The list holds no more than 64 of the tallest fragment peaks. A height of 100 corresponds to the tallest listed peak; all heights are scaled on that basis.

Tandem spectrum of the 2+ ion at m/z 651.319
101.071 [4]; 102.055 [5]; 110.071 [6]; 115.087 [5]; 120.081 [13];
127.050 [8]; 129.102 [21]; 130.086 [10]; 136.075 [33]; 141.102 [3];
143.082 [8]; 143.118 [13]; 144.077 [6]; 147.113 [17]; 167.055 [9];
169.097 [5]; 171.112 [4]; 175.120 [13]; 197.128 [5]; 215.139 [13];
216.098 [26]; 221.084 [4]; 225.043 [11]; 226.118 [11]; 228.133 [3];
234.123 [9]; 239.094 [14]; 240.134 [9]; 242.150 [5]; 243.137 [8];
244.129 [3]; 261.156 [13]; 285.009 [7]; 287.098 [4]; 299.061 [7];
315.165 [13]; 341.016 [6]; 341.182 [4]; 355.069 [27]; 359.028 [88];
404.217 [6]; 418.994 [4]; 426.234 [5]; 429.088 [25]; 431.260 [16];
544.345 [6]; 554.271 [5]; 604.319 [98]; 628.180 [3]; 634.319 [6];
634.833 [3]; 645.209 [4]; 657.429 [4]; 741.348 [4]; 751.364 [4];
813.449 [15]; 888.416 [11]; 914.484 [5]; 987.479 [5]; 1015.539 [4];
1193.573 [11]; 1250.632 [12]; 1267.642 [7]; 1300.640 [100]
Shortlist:
- [Carbamidomethyl]-NDDNELIGINK [very low]
- ND[Carbamidomethyl]DNELIGINK [very low]
The peaks do not settle the modification site.
Neutral mass: 1300.623 Da
Matched peaks (best match): 102.06 is Imm-E, 129.10 is y1-H2O, 130.09 is y1-NH3, 144.08 is a1, 147.11 is y1, 244.13 is y2-NH3, 261.16 is y2, 287.10 is b2, 431.26 is y4, 544.35 is y5, 628.18 is b5-NH3, 645.21 is b5, 657.43 is y6, 1015.54 is y9

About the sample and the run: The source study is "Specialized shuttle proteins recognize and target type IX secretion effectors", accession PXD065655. Sample source (organism): Flavobacterium johnsoniae. Recorded for this sample: strain: CJ1827 (streptomycin-resistant derivative of ATCC 17061); material: cell lysate; medium: Casitone Yeast Extract (CYE); extract: anti-GFP co-immunoprecipitation after DSSO cross-linking. Enzyme: trypsin. What were the spectra measured on? Q Exactive Plus. Peaks come from MaxQuant's processed lists, in which most multiply charged fragments are given as 1+.